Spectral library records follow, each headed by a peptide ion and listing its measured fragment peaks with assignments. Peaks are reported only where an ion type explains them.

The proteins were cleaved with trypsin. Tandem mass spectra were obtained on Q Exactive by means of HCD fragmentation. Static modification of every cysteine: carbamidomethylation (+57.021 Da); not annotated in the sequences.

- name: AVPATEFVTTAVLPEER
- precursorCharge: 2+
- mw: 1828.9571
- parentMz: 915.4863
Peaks
[141.102, 24.4] <int PA-CO>
[143.118, 13.2] <a(2)+>
[169.097, 45.4] <int PA>
[171.113, 8.3] <b(2)+>
[173.092, 5.7] <int AT>
[175.119, 17.8] <y(1)+>
[185.165, 8.2] <int VL-CO>
[213.160, 13.9] <int VL>
[227.102, 6.4] <int PE>
[231.098, 8.7] <int TE>
[252.135, 20.0] <int PAT-H2O>
[268.166, 5.6] <b(3)+>
[270.145, 35.2] <int PAT>
[304.162, 23.0] <y(2)+>
[378.167, 9.9] <int TEF>
[399.188, 40.5] <int PATE>
[513.231, 11.9] <y(4)-NH3+>
[530.258, 68.6] <y(4)+>
[546.256, 32.8] <int PATEF>
[643.342, 33.0] <y(5)+>
[645.327, 20.3] <int PATEFV>
[716.362, 8.8] <b(7)+>
[742.414, 29.5] <y(6)+>
[813.447, 33.4] <y(7)+>
[821.424, 6.9] <y(15)-H2O++>
[830.433, 8.7] <y(15)++>
[1015.542, 100.0] <y(9)+>
[1114.612, 52.1] <y(10)+>
[1261.683, 45.5] <y(11)+>
[1390.726, 20.0] <y(12)+>
[1491.772, 23.0] <y(13)+>
[1562.805, 8.9] <y(14)+>
[1659.869, 14.0] <y(15)+>
Match probability: 0.99

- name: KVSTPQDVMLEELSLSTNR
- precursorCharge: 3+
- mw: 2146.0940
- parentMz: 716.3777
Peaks
[173.129, 7.9] <int LS-CO>
[175.119, 11.7] <y(1)+>
[183.113, 6.4] <int LS-H2O>
[201.123, 11.5] <int LS>
[215.139, 11.1] <int LE-CO>
[217.137, 9.8] <int ML-CO>
[226.119, 10.4] <int PQ>
[241.083, 5.1] <int EE-H2O>
[243.134, 17.0] <int LE>
[245.133, 6.8] <int ML>
[259.092, 12.5] <int EE>
[286.141, 5.7] <int STP>
[289.161, 6.3] <y(2)+>
[341.145, 16.7] <int PQD>
[372.175, 7.1] <int LEE>
[378.697, 6.8] <b(7)++>
[390.210, 16.9] <y(3)+>
[398.244, 5.1] <b(4)-H2O+>
[416.250, 11.4] <b(4)+>
[428.236, 7.0] <b(8)++>
[440.212, 9.6] <int PQDV>
[459.229, 4.8] <y(4)-H2O+>
[477.242, 59.3] <y(4)+>
[571.253, 7.2] <int PQDVM>
[590.327, 43.5] <y(5)+>
[659.349, 4.6] <y(6)-H2O+>
[677.358, 100.0] <y(6)+>
[684.341, 5.1] <int PQDVML>
[756.388, 19.8] <b(7)+>
[790.442, 39.3] <y(7)+>
[855.458, 26.8] <b(8)+>
[901.475, 7.4] <y(8)-H2O+>
[919.485, 27.2] <y(8)+>
[986.499, 33.1] <b(9)+>
[1030.516, 6.8] <y(9)-H2O+>
[1048.531, 26.7] <y(9)+>
[1099.588, 10.8] <b(10)+>
[1161.615, 14.4] <y(10)+>
[1228.619, 9.3] <b(11)+>
[1292.656, 8.2] <y(11)+>
[1357.673, 15.2] <b(12)+>
Match probability: 0.90